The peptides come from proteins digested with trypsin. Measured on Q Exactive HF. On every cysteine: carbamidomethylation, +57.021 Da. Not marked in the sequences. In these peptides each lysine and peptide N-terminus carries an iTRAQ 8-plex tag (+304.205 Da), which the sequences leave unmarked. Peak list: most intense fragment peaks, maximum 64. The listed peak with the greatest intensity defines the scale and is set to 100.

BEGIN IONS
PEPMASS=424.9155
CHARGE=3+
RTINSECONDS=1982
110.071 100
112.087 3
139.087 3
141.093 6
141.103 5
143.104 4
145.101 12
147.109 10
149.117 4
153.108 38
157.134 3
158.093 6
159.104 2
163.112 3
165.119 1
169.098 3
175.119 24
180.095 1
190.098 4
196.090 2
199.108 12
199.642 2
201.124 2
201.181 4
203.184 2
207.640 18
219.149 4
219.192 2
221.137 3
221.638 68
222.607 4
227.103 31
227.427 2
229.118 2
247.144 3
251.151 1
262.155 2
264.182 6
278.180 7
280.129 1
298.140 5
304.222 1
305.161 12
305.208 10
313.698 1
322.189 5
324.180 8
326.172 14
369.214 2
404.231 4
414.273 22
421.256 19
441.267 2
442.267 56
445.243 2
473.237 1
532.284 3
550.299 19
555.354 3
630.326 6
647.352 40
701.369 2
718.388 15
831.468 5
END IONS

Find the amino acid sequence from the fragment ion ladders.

For the precursor at m/z 424.9155 in charge state 3+, the neutral mass is 1271.725 Da.

y-ion series, C-terminus onward, starting at 19.018 (water plus a proton):
y1 175.119: +156.101 = R
y2 322.189: +147.070 = F
y3 421.256: +99.067 = V
y4 550.299: +129.043 = E
y5 647.352: +97.053 = P
y6 718.388: +71.036 = A
y7 831.468: +113.080 = L/I
Step from the final y ion to the whole peptide (MH+): 441.26 = H with the terminal +304.21

The b-ion series, read from the N-terminus, with a start of 1.007 (one proton):
b1 442.267: +441.260 = H with the terminal +304.21
b2 555.354: +113.087 = L/I

Match: HLAPEVFR, calculated mass 1271.729 Da. The ladders do not distinguish L from I.

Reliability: 99%
Peak identities:
imm H	110.071
imm R-NH3	112.087
int. AP-CO	141.103
y1-NH3+	158.093
int. AP	169.098
y1+	175.119
int. PE-CO	199.108
int. EV-CO	201.124
int. VF-CO	219.149
b1++	221.638
int. PE	227.103
int. EV	229.118
int. VF	247.144
b2++	278.180
int. APE-H2O	280.129
int. APE	298.140
y2-NH3+	305.161
b3++	313.698
y2+	322.189
y5++	324.180
int. PEV	326.172
y3-NH3+	404.231
a1+	414.273
y3+	421.256
b1+	442.267
int. PEVF	473.237
y4-H2O+	532.284
y4+	550.299
b2+	555.354
y5-NH3+	630.326
y5+	647.352
y6-NH3+	701.369
y6+	718.388
y7+	831.468